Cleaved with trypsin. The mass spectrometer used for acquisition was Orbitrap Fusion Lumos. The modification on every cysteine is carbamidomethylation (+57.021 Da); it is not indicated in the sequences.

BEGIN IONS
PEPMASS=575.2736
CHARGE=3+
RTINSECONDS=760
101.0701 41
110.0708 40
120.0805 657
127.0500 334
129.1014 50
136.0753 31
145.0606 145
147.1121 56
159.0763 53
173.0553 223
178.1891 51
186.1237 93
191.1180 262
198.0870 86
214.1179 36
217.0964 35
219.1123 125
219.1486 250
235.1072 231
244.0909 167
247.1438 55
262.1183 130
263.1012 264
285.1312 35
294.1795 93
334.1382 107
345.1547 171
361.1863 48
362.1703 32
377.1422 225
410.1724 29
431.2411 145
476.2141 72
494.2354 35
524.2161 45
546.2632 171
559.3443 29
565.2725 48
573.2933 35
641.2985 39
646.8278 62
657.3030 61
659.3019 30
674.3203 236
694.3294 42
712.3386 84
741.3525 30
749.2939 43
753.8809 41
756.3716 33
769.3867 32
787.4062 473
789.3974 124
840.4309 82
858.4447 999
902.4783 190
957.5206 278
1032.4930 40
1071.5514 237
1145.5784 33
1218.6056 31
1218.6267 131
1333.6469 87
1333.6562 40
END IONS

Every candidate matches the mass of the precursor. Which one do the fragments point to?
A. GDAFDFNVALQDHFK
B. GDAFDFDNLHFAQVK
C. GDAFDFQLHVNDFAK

A.

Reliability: confident, 99%
Peaks accounted for:
858.4447	y7
120.0805	Imm-F
787.4062	y6
957.5206	y8
263.1012	FD internal
191.1180	AF-CO internal
1071.5514	y9
674.3203	y5
235.1072	FD-CO internal
377.1422	DFN internal
173.0553	b2
546.2632	y4
244.0909	b3
145.0606	a2
431.2411	y3
1218.6267	y10
262.1183	FN internal
219.1123	AF internal
334.1382	DAF internal
186.1237	NV-CO internal
294.1795	y2
840.4309	y7-H2O
476.2141	DFNV internal
657.3030	y5-NH3
147.1121	y1
129.1014	y1-H2O
361.1863	FNV internal
749.2939	b7-H2O
101.0701	Imm-Q
110.0708	Imm-H
1333.6562	y11
214.1179	NV internal
494.2354	LQDH internal
285.1312	HF internal
769.3867	y6-H2O
410.1724	FDF internal